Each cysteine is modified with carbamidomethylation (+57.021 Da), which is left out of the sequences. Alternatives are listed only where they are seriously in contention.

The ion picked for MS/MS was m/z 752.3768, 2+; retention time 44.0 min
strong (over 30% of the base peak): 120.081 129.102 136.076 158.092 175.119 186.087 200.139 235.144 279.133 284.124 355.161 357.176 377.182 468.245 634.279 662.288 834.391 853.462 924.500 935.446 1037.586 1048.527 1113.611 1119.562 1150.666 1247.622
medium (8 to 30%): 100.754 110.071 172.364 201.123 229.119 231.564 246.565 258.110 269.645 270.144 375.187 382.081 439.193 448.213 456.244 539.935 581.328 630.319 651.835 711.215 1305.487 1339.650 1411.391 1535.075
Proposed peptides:
1) NAAGAALTSLADSADR: 0.99
Modified residues: none
Molecular formula: C60H102N20O25
Monoisotopic mass: 1502.7325 Da
Matched intensity: 23%
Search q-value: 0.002
Protein match: Transcriptional regulator Rv0485 (Rv0485, P9WKV1)
Position in protein: 141-156
Taxon: Mycobacterium tuberculosis
Stretches of unproven order: N1-A2, G4-A5, S9-L10, A11-D12, S13-D15
Peak identities:
- a2, 158.092
- y1, 175.119
- b2, 186.087
- b6-NH3, 439.193
- y4, 448.213
- y6, 634.279
- y8, 834.391
- y9, 935.446
- y10, 1048.527
- y11, 1119.562
- y13, 1247.622
Probably mixed in: DPAALIAINQVSHR (2+), giving b3 284.124, b4 355.161, b5 468.245, b6 581.328, y7 853.462, y8 924.500, y9 1037.586, y10 1150.666

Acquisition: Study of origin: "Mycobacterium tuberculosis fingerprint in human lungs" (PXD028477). The study covers Homo sapiens and Mycobacterium tuberculosis H37Rv. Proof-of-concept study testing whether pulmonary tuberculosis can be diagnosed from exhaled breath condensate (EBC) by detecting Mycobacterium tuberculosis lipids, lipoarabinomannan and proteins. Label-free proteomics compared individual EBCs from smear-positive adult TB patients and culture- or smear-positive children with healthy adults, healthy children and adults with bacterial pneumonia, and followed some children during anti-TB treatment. Conditions of this sample: material: exhaled breath condensate; extract: total protein, trypsin digest. The digestion used trypsin. The mass spectrometer used for acquisition was Q Exactive HF-X.